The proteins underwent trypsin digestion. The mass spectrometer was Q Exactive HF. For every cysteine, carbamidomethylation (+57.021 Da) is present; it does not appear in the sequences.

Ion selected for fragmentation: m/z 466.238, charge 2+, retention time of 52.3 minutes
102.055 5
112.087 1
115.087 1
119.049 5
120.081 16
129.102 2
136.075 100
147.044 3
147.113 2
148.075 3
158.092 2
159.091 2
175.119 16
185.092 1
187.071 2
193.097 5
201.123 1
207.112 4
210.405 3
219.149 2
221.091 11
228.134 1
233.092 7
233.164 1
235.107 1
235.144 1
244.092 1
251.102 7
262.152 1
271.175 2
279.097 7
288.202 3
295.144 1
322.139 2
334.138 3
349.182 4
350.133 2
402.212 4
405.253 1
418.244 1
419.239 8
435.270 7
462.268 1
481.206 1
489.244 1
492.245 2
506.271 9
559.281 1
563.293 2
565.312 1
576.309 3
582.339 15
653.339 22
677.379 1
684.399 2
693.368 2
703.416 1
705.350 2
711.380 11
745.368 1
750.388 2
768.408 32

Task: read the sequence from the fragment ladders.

At charge 2+, a precursor m/z of 466.238 gives a neutral mass of 930.461 Da.

Series: y; read from: C-terminus; start: water plus a proton (19.018):
y1 175.119: +156.101 = R
y2 288.202: +113.083 = L/I
y3 435.270: +147.068 = F
y4 582.339: +147.069 = F
y5 711.380: +129.041 = E
y6 768.408: +57.028 = G
Remainder from the last y ion to MH+: 163.06 = Y

From a start of one proton (1.007), the b ions read from the N-terminal end:
b2 221.091: +220.084 = a gap, perhaps G + Y
b3 350.133: +129.042 = E

With a calculated mass of 930.460 Da, YGEFFIR is the matched peptide. The steps do not tell L from I, so the letters chosen there are not shown by the ladders.

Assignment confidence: near certain
Identified fragments:
immonium Y	136.075
y6	768.408
immonium F	120.081
y1	175.119
y4	582.339
y5	711.380
b2	221.091
y3	435.270
immonium E	102.055
a2	193.097
y2	288.202
GEF internal	334.138
b3	350.133
y2-NH3	271.175
y1-NH3	158.092
GE internal	187.071
y6-H2O	750.388
a3	322.139
y5-H2O	693.368
y3-NH3	418.244
GEFF internal	481.206
FF internal	295.144
immonium R-NH3	112.087
y4-NH3	565.312